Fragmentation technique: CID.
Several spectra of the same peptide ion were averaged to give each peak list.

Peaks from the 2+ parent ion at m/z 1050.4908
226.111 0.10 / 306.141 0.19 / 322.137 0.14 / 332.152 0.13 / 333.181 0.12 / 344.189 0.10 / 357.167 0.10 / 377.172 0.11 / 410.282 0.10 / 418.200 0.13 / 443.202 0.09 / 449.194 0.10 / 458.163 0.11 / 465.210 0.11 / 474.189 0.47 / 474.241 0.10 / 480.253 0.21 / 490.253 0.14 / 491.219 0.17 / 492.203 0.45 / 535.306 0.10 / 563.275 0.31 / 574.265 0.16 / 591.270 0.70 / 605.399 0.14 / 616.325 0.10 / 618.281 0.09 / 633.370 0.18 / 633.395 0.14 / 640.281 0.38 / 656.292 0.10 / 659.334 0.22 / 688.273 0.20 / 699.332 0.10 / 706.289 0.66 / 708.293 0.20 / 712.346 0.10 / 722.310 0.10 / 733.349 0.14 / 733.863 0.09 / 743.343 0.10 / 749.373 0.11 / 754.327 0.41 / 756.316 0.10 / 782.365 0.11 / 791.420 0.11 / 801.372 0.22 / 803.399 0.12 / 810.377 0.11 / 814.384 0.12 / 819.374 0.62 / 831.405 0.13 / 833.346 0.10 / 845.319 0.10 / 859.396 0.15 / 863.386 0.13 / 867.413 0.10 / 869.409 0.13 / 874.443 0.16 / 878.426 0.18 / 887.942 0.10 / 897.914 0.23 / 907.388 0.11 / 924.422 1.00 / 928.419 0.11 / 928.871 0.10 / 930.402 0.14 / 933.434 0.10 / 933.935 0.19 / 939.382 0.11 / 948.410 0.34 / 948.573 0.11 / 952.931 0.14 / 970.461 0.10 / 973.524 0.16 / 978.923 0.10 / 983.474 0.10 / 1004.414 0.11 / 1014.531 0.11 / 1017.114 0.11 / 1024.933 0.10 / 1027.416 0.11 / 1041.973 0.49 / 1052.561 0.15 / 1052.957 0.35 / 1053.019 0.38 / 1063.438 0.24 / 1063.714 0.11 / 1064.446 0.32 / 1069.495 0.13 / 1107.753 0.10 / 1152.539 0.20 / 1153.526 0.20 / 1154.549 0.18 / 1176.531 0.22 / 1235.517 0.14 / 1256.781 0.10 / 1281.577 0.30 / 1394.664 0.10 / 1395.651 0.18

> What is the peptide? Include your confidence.
SFAADVDLEDLGLNC(cam)FWK
P(correct): 0.99

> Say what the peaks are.
306.14 → b3+
333.18 → y2+
357.17 → int. AADV
377.17 → b4+
443.20 → int. DVDL
474.19 → b5-H2O+
480.25 → y3+
492.20 → b5+
563.28 → a6+
591.27 → b6+
640.28 → y4+
688.27 → b7-H2O+
706.29 → b7+
754.33 → y5+
801.37 → b8-H2O+
819.37 → b8+
867.41 → y6+
897.91 → y15++
907.39 → y7-NH3+
924.42 → y7+
930.40 → b9-H2O+
933.43 → y16++
933.94 → y16++ isotope
948.41 → b9+
1041.97 → parent-NH3++
1063.44 → b10+
1152.54 → y9+
1153.53 → y9+ isotope
1176.53 → b11+
1281.58 → y10+
1394.66 → y11+

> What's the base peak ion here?
Ion y7+ is the peak at m/z 924.422: the last 7 residues (GLNCFWK), charge 1+.

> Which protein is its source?
Indole-3-acetaldehyde oxidase (AO2, O23888), residues 178 to 195.

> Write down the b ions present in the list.
b3, b4, b5, b6, b7, b8, b9, b10 and b11.

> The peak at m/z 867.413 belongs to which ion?
m/z 867.413 corresponds to y6+, i.e. the last 6 residues (LNCFWK), charge 1+.